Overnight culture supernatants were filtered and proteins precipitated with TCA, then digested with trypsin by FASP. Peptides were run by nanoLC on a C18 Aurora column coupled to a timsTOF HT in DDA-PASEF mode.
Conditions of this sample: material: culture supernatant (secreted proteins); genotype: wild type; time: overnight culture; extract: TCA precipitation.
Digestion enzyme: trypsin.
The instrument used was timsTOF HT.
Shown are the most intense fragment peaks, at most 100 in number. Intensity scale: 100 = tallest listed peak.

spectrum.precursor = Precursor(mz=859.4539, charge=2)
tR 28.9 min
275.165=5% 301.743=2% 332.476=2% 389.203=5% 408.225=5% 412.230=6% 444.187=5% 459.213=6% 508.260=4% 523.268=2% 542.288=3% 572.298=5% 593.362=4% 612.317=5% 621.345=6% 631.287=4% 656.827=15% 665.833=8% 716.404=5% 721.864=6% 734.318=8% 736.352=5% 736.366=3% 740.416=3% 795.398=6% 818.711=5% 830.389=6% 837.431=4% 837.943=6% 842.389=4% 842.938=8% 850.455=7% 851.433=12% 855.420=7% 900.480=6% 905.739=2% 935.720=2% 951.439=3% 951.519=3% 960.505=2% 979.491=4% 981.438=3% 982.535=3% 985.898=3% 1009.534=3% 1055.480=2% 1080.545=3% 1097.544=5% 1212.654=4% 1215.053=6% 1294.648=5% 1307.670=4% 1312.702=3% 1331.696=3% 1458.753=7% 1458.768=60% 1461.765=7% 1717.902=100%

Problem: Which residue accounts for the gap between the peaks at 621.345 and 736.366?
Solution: The observed gap, 115.021, agrees with the residue mass of aspartate (D), 115.027.

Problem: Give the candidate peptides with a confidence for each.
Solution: MKFTIDEIKAEHQK - 0.99

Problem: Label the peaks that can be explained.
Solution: 412.230 y3, 612.317 y5, 740.416 y6, 982.535 y8, 1097.544 y9, 1458.753 y12, 508.260 b4, 621.345 b5, 736.366 b6, 523.268 y4-18, 1080.545 y9-17, 1294.648 y11-17, 389.203 b3-18, 960.505 b8-18, 850.455 parent-18(2+), 1717.902 parent

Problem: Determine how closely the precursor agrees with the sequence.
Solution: Compared with the calculated m/z (859.4507), the error amounts to +3.7 ppm.

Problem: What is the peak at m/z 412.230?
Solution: The peak at m/z 412.230 is y3: the last 3 residues (HQK), charge 1+.

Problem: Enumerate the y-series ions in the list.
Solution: y3, y5, y6, y8, y9 and y12.